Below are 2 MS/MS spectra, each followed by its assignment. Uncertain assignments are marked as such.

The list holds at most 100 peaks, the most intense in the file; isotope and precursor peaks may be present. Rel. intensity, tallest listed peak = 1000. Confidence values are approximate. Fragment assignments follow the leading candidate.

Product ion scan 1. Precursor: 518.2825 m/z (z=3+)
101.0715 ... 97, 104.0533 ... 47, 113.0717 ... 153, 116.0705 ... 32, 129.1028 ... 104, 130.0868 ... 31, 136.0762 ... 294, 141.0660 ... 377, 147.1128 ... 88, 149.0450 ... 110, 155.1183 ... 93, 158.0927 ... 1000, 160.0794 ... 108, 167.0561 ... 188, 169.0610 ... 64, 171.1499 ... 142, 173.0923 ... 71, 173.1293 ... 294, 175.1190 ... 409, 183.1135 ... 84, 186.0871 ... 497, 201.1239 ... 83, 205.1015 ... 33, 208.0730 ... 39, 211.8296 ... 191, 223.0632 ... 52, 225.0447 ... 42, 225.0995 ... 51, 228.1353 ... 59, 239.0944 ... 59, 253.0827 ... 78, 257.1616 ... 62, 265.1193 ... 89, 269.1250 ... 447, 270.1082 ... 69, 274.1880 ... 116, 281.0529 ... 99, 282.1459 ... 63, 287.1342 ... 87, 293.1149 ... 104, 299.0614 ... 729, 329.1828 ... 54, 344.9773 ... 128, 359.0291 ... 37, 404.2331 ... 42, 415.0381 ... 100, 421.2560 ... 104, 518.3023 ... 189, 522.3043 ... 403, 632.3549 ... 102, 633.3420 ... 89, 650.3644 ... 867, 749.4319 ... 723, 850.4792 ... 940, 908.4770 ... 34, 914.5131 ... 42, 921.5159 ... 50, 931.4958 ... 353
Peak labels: no ion series assigned
Assignment: no reliable match

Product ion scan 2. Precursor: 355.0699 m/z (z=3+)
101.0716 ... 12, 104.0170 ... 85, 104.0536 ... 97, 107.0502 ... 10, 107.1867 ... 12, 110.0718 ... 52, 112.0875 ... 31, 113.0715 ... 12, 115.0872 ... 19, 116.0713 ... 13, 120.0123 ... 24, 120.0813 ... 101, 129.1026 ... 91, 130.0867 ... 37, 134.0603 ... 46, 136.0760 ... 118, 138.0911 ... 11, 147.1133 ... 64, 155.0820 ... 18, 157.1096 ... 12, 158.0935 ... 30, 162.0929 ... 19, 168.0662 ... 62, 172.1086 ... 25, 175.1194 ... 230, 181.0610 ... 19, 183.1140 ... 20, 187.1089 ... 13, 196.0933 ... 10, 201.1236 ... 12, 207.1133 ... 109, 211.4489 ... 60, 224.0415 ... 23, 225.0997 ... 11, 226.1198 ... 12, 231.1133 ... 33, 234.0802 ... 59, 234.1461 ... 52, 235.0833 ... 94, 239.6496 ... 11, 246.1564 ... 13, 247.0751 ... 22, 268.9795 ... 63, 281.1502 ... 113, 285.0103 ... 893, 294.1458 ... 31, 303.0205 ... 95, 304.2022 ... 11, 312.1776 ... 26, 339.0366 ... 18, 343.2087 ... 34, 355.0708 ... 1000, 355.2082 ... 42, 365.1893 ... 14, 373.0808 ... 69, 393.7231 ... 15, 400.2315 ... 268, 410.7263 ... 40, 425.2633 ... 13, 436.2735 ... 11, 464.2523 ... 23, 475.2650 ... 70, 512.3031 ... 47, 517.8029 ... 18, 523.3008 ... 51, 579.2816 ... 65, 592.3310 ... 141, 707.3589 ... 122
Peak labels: no ion series assigned
Assignment: not identified

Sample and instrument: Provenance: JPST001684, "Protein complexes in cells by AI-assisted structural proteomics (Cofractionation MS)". The sample originates from Bacillus subtilis subsp. subtilis str. 168. The digest was prepared with trypsin. Note that the instrument was Q Exactive.